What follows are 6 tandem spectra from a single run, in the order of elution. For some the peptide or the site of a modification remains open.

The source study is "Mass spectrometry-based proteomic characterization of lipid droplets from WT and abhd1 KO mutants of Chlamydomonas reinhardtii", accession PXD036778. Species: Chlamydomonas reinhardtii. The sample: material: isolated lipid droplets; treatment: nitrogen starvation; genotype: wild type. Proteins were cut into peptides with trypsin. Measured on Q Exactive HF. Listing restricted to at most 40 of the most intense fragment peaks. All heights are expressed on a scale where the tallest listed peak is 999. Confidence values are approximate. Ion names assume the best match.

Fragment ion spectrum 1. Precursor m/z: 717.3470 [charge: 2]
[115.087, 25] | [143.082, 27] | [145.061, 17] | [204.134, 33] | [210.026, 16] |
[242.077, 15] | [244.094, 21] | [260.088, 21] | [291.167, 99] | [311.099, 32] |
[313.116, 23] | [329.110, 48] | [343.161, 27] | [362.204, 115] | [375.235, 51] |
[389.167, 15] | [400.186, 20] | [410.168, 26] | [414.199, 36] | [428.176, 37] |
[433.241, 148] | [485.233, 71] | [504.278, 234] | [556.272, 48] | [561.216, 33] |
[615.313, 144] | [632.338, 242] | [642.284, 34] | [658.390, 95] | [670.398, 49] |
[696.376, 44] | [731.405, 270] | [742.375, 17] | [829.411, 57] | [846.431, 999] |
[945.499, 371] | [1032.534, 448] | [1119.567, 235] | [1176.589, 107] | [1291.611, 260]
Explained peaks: 204.134 (y2), 291.167 (y3), 362.204 (y4), 433.241 (y5), 504.278 (y6), 632.338 (y7), 731.405 (y8), 846.431 (y9), 945.499 (y10), 1032.534 (y11), 1119.567 (y12), 1176.589 (y13), 1291.611 (y14), 143.082 (b2), 615.313 (y7-NH3), 829.411 (y9-NH3), 115.087 (a2), 145.061 (internal GS), 242.077 (internal N(deam)GS-H2O), 244.094 (internal AN(deam)G), 260.088 (internal N(deam)GS), 343.161 (internal DVQ), 389.167 (internal SSVD), 414.199 (internal DVQA)
Best match: AAN(deam)GSSVDVQAAASGK
Estimated probability: 99%
Calculated monoisotopic mass: 1432.6794 Da
Error: +0.0 ppm
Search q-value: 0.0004

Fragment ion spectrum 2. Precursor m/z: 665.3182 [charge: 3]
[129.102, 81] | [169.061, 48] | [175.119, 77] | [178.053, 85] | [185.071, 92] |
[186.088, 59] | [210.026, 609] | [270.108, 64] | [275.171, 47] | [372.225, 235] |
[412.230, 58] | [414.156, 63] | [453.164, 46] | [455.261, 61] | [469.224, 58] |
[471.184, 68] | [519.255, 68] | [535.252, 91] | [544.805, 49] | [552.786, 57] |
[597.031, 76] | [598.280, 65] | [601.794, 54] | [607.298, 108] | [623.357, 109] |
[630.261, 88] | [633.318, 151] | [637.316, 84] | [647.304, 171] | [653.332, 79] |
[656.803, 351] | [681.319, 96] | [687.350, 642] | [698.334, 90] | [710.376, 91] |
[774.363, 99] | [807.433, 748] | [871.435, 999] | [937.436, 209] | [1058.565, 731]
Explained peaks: 275.171 (y3), 372.225 (y4), 687.350 (y7), 871.435 (y9), 186.088 (b2), 129.102 (y1-H2O), 455.261 (y5-CH4SO), 807.433 (y9-CH4SO), 169.061 (b2-NH3), 270.108 (internal PGD), 471.184 (internal PGDGSG)
Best match: GQPGDGSGPLQQPSPAM(ox)PGAK isolated at M+1
Estimated probability: 85%
Also possible: anything else [15%]
Calculated monoisotopic mass: 1991.9371 Da
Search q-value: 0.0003

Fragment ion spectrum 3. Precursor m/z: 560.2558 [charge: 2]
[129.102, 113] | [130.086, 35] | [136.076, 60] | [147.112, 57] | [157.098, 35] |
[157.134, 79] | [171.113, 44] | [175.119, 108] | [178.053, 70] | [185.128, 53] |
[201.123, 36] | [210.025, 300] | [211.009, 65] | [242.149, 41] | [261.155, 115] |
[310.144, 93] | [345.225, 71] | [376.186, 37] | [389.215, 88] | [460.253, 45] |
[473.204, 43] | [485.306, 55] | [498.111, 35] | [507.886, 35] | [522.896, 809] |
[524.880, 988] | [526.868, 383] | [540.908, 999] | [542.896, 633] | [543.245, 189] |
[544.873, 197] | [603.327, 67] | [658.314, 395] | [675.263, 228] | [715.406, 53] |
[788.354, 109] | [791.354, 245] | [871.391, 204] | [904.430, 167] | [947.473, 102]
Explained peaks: 147.112 (y1), 310.144 (y2), 473.204 (y3), 675.263 (y5), 788.354 (y6), 185.128 (b2), 129.102 (y1-H2O), 130.086 (y1-NH3), 871.391 (y7-CH4SO), 157.134 (a2), 136.076 (imm(Y))
Best match: ALM(ox)IDSYM(diox)K
Estimated probability: 40%
Also possible: anything else [60%]

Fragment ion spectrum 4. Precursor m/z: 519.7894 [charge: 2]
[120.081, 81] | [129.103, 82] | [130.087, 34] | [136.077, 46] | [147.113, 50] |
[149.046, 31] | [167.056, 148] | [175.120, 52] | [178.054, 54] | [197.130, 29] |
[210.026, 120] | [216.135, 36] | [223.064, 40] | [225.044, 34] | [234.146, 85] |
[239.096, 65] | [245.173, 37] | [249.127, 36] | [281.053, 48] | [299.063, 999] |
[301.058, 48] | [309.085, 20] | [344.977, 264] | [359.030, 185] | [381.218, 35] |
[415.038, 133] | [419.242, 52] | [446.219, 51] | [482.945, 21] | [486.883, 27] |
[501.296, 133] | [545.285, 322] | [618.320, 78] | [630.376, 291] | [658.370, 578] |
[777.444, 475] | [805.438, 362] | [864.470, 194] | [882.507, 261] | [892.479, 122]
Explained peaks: 147.113 (y1), 234.146 (y2), 381.218 (y3), 446.219 (b3), 545.285 (b4), 658.370 (b5), 805.438 (b6), 892.479 (b7), 129.103 (y1-H2O), 130.087 (y1-NH3), 216.135 (y2-H2O), 864.470 (y7-H2O), 630.376 (a5), 777.444 (a6), 120.081 (imm(F))
Best match: RAW(diox)VLFSK
Estimated probability: 85%
Also possible: anything else [15%]
Calculated monoisotopic mass: 1037.5658 Da
Error: -1.5 ppm
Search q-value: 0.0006

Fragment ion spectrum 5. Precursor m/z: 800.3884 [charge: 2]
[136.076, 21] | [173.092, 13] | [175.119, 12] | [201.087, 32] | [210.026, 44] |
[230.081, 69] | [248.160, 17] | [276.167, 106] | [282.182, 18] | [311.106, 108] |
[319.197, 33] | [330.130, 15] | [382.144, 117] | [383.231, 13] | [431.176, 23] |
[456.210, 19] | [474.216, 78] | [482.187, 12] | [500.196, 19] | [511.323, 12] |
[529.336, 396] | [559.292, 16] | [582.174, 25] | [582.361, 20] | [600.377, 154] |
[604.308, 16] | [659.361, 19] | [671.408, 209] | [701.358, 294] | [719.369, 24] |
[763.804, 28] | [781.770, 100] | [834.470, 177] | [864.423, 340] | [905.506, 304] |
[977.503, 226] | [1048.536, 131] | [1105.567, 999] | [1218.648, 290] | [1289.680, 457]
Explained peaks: 175.119 (y1), 276.167 (y2), 604.308 (y6), 701.358 (y7), 864.423 (y8), 977.503 (y9), 1048.536 (y10), 1105.567 (y11), 1218.648 (y12), 1289.680 (y13), 311.106 (b2), 382.144 (b3), 136.076 (imm(Y))
Best match: YM(ox)ALGALYPAAADTR
Estimated probability: 90%
Calculated monoisotopic mass: 1598.7763 Da
Error: -8.8 ppm
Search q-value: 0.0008

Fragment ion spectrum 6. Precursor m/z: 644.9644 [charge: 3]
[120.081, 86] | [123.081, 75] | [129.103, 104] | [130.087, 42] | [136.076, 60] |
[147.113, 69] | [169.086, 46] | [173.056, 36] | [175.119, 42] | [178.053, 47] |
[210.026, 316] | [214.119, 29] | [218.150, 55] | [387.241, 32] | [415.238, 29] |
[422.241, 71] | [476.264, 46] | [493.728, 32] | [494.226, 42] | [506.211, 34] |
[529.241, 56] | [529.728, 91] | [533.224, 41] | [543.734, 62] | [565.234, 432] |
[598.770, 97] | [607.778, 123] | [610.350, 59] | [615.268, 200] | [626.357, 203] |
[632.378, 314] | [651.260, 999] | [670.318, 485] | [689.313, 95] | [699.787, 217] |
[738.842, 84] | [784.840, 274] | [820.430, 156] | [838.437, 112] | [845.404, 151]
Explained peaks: 147.113 (y1), 218.150 (y2), 422.241 (y4), 632.378 (y6), 607.778 (y12^2+), 689.313 (y13^2+), 738.842 (y14^2+), 845.404 (y17^2+), 173.056 (b2), 129.103 (y1-H2O), 130.087 (y1-NH3), 598.770 (y12-H2O^2+), 214.119 (internal GGV), 415.238 (internal PLGF), 120.081 (imm(F)), 136.076 (imm(Y))
Best match: GDAGGVVYPGGAFDPLGFAK with a calcium ion in place of two protons (+37.947 Da) (unlocalised)
Estimated probability: 40%
Also possible: anything else [60%]